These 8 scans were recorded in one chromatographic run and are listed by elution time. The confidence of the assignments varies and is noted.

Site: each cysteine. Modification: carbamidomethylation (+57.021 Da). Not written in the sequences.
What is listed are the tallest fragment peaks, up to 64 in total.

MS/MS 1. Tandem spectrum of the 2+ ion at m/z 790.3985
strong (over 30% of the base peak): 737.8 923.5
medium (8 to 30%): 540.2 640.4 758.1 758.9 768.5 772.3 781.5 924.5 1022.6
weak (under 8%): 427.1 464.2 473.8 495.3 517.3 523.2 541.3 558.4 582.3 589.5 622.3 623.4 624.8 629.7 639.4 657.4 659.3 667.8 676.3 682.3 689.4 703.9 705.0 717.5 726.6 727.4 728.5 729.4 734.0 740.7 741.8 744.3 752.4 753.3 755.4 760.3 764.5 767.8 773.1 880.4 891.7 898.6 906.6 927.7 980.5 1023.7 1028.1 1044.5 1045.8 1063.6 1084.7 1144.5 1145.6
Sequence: NNESIVPHGDTQLR 0.90
Precursor mass error: +4.7 ppm
Share of listed intensity explained: 34%
Bond coverage: 4 of 13
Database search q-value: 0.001
Peak annotations: 517.3 y4, 689.4 y6, 923.5 y8, 1022.6 y9, 558.4 b5, 657.4 b6, 1063.6 b10, 427.1 b4-18, 540.2 b5-18, 639.4 b6-18, 640.4 b6-17, 781.5 p-18^2, 924.5 y8 13C, 1023.7 y9 13C

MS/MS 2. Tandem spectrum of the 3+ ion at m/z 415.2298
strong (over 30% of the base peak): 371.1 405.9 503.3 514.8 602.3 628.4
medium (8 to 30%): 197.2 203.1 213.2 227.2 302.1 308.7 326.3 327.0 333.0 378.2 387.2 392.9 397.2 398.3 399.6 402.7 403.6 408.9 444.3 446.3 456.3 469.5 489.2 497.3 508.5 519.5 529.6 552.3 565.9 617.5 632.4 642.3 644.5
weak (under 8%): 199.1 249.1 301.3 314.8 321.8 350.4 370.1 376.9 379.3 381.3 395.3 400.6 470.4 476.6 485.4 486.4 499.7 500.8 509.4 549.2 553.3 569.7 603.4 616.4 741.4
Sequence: REDNLIGISAR 0.99
Precursor mass error: -0.4 ppm
Share of listed intensity explained: 32%
Bond coverage: 5 of 10
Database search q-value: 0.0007
Peak annotations: 333.0 y3, 446.3 y4, 503.3 y5, 616.4 y6, 308.7 y6^2, 628.4 b5, 314.8 b5^2, 741.4 b6, 371.1 b6^2, 399.6 b7^2, 456.3 b8^2, 499.7 b9^2

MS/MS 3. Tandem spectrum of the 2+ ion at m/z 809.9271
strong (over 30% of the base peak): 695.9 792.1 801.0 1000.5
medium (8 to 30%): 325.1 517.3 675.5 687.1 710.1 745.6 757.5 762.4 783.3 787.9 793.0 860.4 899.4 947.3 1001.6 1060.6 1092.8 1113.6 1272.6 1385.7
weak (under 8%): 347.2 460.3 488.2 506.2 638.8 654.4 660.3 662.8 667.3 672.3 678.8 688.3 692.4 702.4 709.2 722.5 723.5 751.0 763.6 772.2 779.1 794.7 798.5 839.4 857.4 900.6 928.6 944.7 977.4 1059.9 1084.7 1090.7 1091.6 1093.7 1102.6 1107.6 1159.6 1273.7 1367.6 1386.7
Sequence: EVNYLTHSSAGILSK 0.99
Precursor mass error: +2.1 ppm
Share of listed intensity explained: 57%
Bond coverage: 11 of 14
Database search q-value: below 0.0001
Peak annotations: 347.2 y3, 460.3 y4, 517.3 y5, 675.5 y7, 762.4 y8, 899.4 y9, 1000.5 y10, 1113.6 y11, 695.9 y13^2, 745.6 y14^2, 506.2 b4, 857.4 b7, 1102.6 b10, 1159.6 b11, 1272.6 b12, 1385.7 b13, 687.1 y13-18^2, 325.1 b3-18, 488.2 b4-18, 702.4 b6-18, 839.4 b7-18, 1367.6 b13-18, 692.4 a6, 801.0 p-18^2, 900.6 y9 13C, 1001.6 y10 13C, 1273.7 b12 13C, 1386.7 b13 13C

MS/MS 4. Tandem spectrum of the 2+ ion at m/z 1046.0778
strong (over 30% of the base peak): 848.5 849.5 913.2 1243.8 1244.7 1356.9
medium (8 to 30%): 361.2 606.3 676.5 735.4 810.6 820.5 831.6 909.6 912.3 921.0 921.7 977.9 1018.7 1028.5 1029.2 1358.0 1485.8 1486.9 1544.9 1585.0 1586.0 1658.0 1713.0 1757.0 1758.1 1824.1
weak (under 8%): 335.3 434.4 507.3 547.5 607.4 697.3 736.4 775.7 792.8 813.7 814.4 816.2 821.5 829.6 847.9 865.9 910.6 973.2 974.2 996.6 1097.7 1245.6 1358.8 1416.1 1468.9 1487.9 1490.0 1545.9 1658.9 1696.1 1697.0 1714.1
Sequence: HLQQVELPKNEVEIVSTK 0.99
Precursor mass error: +1.9 ppm
Share of listed intensity explained: 72%
Bond coverage: 14 of 17
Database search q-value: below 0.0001
Peak annotations: 335.3 y3, 434.4 y4, 547.5 y5, 676.5 y6, 775.7 y7, 1018.7 y9, 1243.8 y11, 1356.9 y12, 1485.8 y13, 1585.0 y14, 1713.0 y15, 921.0 y16^2, 977.9 y17^2, 507.3 b4, 606.3 b5, 735.4 b6, 848.5 b7, 1544.9 b13, 1658.0 b14, 829.6 b14^2, 1757.0 b15, 973.2 b17^2, 1468.9 y13-17, 1696.1 y15-17, 1824.1 y16-17, 361.2 b3-18, 831.6 b7-17, 820.5 a7, 607.4 b5 13C, 736.4 b6 13C, 849.5 b7 13C, 1244.7 y11 13C, 1358.0 y12 13C, 1486.9 y13 13C, 1545.9 b13 13C, 1586.0 y14 13C, 1658.9 b14 13C, 1697.0 y15-17 13C, 1714.1 y15 13C, 1758.1 b15 13C

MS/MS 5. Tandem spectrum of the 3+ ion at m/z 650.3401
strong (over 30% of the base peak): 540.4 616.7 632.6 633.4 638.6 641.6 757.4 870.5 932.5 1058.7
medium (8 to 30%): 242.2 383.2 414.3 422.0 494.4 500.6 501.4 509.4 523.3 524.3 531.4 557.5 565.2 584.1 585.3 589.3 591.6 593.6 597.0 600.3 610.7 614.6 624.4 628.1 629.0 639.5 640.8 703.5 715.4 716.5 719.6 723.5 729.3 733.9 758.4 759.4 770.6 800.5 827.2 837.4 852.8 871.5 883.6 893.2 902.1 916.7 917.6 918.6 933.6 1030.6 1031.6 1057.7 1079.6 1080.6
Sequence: KDAVNTGAIFNDTNEVLK 0.90
Precursor mass error: +4.3 ppm
Share of listed intensity explained: 39%
Bond coverage: 6 of 17
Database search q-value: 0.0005
Peak annotations: 703.5 y6, 932.5 y8, 1079.6 y9, 540.4 y9^2, 597.0 y10^2, 632.6 y11^2, 414.3 b4, 757.4 b8, 870.5 b9, 509.4 b10^2, 242.2 y2-18, 557.5 b11-18^2, 902.1 b17^2 or y17-18^2, 758.4 b8 13C, 871.5 b9 13C, 933.6 y8 13C, 1080.6 y9 13C

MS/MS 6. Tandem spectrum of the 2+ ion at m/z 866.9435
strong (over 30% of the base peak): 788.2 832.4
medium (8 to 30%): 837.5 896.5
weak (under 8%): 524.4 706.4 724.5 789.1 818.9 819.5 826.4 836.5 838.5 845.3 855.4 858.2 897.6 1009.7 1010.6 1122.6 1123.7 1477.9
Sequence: SAPPEELIPQFDYVK 0.90
Precursor mass error: +0.3 ppm
Share of listed intensity explained: 69%
Bond coverage: 4 of 14
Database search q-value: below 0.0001
Peak annotations: 524.4 y4, 896.5 y7, 1009.7 y8, 788.2 y13^2, 724.5 b7, 837.5 b8, 706.4 b7-18, 819.5 b8-18, 858.2 p-18^2, 838.5 b8 13C, 897.6 y7 13C, 1010.6 y8 13C

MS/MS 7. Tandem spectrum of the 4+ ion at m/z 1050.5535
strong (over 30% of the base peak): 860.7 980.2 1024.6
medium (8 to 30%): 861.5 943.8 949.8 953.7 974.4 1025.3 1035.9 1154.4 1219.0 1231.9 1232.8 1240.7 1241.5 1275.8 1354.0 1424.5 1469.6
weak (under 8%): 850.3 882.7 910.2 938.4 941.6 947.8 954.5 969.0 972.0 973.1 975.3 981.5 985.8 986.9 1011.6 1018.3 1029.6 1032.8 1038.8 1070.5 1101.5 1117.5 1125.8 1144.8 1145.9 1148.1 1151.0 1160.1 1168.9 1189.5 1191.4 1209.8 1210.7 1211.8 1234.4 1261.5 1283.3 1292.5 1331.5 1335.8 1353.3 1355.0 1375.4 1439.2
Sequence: LSVLGADLLKETLPSIIEGTNESVPQDDTQATFASNIRR 0.90
Precursor mass error: +2.2 ppm
Share of listed intensity explained: 28%
Bond coverage: 8 of 38
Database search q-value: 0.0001
Peak annotations: 1035.9 y9, 860.7 y15^2, 953.7 y17^2, 1125.8 y20^2, 1154.4 y21^2, 1219.0 y22^2, 1375.4 y25^2, 949.8 y26^3, 1354.0 b13, 1231.9 b24-18^2, 1240.7 b12 or b24^2, 1355.0 b13 13C

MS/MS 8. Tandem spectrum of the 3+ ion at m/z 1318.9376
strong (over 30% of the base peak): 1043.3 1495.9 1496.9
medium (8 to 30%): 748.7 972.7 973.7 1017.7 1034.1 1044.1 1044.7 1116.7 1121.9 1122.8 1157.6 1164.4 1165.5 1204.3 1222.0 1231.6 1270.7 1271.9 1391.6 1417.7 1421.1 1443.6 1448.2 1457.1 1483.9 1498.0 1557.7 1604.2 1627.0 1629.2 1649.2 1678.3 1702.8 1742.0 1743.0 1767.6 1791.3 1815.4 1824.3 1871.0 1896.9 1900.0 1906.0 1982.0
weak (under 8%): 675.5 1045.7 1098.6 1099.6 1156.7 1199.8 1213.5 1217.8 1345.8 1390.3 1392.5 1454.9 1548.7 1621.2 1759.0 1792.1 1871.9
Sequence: EADNTEKQTVTSLMEIMYEDMPQNLAEQYEIYK 0.80; alternatively EADNTEKQTVTSLMDIMYEEMPQNLAEQYEIYK 0.10
Peak annotations for the leading candidate: 972.7 y7, 1156.7 y9, 1270.7 y10, 1495.9 y12, 748.7 y12^2, 1627.0 y13, 1742.0 y14, 1871.0 y15, 1204.3 y19^2, 1116.7 b10, 1217.8 b11, 1417.7 b13, 1548.7 b14, 1043.3 b18^2, 1457.1 b25^2, 1621.2 b28^2, 1199.8 b11-18, 1034.1 b18-18^2, 1017.7 y16^2 or b9, 973.7 y7 13C, 1271.9 y10 13C, 1496.9 y12 13C, 1871.9 y15 13C

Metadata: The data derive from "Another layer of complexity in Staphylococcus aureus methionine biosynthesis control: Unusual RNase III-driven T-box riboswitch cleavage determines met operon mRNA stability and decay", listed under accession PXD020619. Source organism: Staphylococcus aureus subsp. aureus str. Newman. The sample: strain: Newman; material: cells; medium: chemically defined medium without methionine; treatment: methionine addition after methionine deprivation; dose: 10 mM methionine; time: 240 min after methionine addition; method: Orbitrap Elite, label-free. Digested with trypsin. Fragmentation was done with CID. Fragment m/z values are accurate only to about 0.5.